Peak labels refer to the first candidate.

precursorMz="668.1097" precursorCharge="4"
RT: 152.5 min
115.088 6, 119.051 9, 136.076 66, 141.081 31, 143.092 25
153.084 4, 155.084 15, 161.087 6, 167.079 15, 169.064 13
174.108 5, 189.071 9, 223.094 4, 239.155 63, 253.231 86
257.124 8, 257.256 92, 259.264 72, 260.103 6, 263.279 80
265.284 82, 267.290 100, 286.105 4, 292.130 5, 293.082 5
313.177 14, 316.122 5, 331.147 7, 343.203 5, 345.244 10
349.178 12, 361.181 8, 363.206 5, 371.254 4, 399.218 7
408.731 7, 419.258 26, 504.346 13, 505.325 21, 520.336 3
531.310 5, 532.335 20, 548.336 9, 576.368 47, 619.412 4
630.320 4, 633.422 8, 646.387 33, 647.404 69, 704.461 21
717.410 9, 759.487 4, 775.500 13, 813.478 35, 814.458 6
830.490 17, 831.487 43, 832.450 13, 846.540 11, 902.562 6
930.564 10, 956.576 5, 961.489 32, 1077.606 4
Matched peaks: 136.076 imm Y | 646.387 b3 | 961.489 b6 | 419.258 b1 | 704.461 y4 | 532.335 b2 | 504.346 a2 | 775.500 y5 | 832.450 b5 | 846.540 y6 | 717.410 b4 | 633.422 y3 | 956.576 y7-H2O | 520.336 y2
Likeliest peptide: [+304.2071]-NINADEAAAMGAVYQAAALS[-18.0106]K[+304.2071] - 90%
Mods: a TMTpro tag on the N-terminus, dehydration on S20 and a TMTpro tag on K21; Calculated monoisotopic mass: 2668.4140 Da; Precursor mass error: -1.6 ppm; Explained intensity: 20%; Measured neutral mass: 2668.410 Da; Residues whose order the peaks leave open: A7-Q15, S20-K21

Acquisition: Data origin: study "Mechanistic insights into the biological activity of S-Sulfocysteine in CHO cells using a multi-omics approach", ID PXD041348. Organism(s): Cricetulus griseus. Sample details: run type: fraction series; strain: CHO-K1 GS; material: cells; extract: tryptic peptides, high pH reversed-phase fraction; fraction: fraction 3. Digestion of the proteins employed trypsin. The spectra were recorded on timsTOF Pro.